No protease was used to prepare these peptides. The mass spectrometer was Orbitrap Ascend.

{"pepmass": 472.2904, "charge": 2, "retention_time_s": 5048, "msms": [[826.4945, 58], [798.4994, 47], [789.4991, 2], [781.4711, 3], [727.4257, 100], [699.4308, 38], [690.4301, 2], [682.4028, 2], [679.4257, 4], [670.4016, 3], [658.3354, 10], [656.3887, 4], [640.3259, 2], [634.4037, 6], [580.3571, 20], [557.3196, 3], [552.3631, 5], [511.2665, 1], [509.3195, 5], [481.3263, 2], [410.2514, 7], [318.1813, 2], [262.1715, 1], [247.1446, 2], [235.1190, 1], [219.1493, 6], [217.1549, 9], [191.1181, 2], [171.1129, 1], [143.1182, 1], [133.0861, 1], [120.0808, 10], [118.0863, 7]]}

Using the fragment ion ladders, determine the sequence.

For precursor m/z 472.2904 and charge 2+: neutral mass 942.566 Da.

With water plus a proton (19.018) as the starting point, the y ladder from the C-terminus reads:
y1 118.0863: +99.0685 = V
y2 217.1549: +99.0686 = V
y 690.4301: +473.2752 = residues not identified by this step
y 789.4991: +99.0690 = V
Difference between MH+ and the last y ion: 154.07 = possibly G + P

The b series goes from the N-terminus, and its starting value is a proton (1.007):
b 410.2514: +409.2441 = residues not identified by this step
b 509.3195: +99.0681 = V
b 580.3571: +71.0376 = A
b 727.4257: +147.0686 = F
b 826.4945: +99.0688 = V
Gap between the last b ion and the whole peptide (MH+, less water): 99.07 = V

b 410.2514 plus y 690.4301 differs from the neutral mass plus two protons by 156.10 = R

That gives <gap 154.07>VRVAFVV; these steps do not settle the rest.

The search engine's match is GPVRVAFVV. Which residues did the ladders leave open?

154.07 = GP (calculated 154.074)
Peptide mass: 942.565 Da (calculated).

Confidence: high
What each peak is: 727.4257 b7, 826.4945 b8, 798.4994 a8, 699.4308 a7, 580.3571 b6, 120.0808 immonium F, 217.1549 y2, 118.0863 y1, 410.2514 b4, 219.1493 int(FV-CO), 509.3195 b5, 552.3631 a6, 670.4016 int(PVRVAF), 690.4301 y6, 789.4991 y7, 247.1446 int(FV), 481.3263 a5, 318.1813 int(VAF), 171.1129 int(VA), 143.1182 int(VA-CO)